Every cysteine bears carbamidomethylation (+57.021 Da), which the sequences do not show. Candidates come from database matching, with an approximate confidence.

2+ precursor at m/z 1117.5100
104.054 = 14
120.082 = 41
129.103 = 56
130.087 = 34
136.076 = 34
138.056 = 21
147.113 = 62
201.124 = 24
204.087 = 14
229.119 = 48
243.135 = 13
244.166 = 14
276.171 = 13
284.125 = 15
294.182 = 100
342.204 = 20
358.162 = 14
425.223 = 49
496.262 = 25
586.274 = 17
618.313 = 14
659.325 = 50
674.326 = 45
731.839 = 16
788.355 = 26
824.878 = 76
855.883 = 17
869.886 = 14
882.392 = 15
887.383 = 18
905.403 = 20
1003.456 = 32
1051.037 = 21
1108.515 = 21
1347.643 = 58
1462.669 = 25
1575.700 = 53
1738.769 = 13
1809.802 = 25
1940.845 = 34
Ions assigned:
| m/z | ion |
|---|---|
| 104.054 | imm. M |
| 120.082 | imm. F |
| 129.103 | y_1-H2O |
| 130.087 | y_1-NH3 |
| 136.076 | imm. Y |
| 147.113 | y_1 |
| 201.124 | a_2 |
| 229.119 | b_2 |
| 243.135 | internal EL |
| 276.171 | y_2-H2O |
| 294.182 | y_2 |
| 342.204 | b_3 |
| 358.162 | internal LED |
| 425.223 | y_3 |
| 496.262 | y_4 |
| 586.274 | b_5 |
| 659.325 | y_5 |
| 674.326 | y_12²⁺ |
| 731.839 | y_13²⁺ |
| 788.355 | b_14²⁺ |
| 824.878 | y_14²⁺ |
| 869.886 | b_15²⁺ |
| 882.392 | y_15²⁺ |
| 887.383 | b_7 |
| 905.403 | b_16²⁺ |
| 1003.456 | y_17²⁺ |
| 1108.515 | parent-H2O²⁺ |
| 1347.643 | y_12 |
| 1462.669 | y_13 |
| 1575.700 | b_14 |
| 1738.769 | b_15 |
| 1809.802 | b_16 |
| 1940.845 | b_17 |
Peptide candidates:
- VELEDWN[+0.9840]GRTSTADYAMFK (99%)
PTMs: deamidation on N7
Elemental formula: C98H144N24O34S
Precursor mass error: +2.5 ppm
Matched intensity: 90%
Organism: Homo sapiens
Observed mass: 2233.005 Da
Order not shown by the fragments: V1-E2, G8-D14

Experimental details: Species sampled: Homo sapiens. The sample: material: blood plasma; clinical group: obesity; extract: undepleted plasma digest. The proteins were cleaved with trypsin. The data were collected using HCD fragmentation.